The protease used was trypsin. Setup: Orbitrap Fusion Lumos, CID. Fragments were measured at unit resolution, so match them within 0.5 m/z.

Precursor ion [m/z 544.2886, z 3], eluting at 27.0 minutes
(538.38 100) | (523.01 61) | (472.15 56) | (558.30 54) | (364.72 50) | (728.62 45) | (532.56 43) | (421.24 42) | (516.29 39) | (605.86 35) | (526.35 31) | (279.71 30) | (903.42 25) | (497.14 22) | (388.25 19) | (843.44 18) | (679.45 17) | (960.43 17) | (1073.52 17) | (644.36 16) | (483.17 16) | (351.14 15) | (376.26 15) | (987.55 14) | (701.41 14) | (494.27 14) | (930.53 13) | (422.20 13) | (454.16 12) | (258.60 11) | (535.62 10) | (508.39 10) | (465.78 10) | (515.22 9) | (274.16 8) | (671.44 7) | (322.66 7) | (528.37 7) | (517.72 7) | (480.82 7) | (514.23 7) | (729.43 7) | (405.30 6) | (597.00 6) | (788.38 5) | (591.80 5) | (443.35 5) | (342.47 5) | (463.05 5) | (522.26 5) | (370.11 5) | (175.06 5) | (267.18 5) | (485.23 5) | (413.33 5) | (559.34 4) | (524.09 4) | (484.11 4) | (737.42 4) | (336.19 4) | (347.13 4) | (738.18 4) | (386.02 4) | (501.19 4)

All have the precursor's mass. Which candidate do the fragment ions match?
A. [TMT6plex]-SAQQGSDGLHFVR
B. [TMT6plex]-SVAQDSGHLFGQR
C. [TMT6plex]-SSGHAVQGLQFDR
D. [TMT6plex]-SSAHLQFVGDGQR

A; [TMT6plex]-SAQQGSDGLHFVR. Matched b and y fragment ions: 24 for A, 3 for B, 4 for C and 5 for D.

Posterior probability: 99%
Labelled peaks:
538.38: parent-H2O³⁺
558.30: y4
364.72: y6²⁺
421.24: y3
516.29: b3
605.86: b10²⁺
279.71: y4²⁺
903.42: b7
388.25: b2
843.44: y7
679.45: b11²⁺
960.43: b8
1073.52: b9
644.36: b4
351.14: b5²⁺
987.55: y9
701.41: b5
494.27: y9²⁺
930.53: y8
258.60: b3²⁺
465.78: y8²⁺
274.16: y2
671.44: y5
528.37: b9-H2O²⁺
480.82: b8²⁺
788.38: b6
443.35: b7-H2O²⁺
175.06: y1
485.23: y9-H2O²⁺
413.33: y7-H2O²⁺
559.34: y4 iso1
336.19: y5²⁺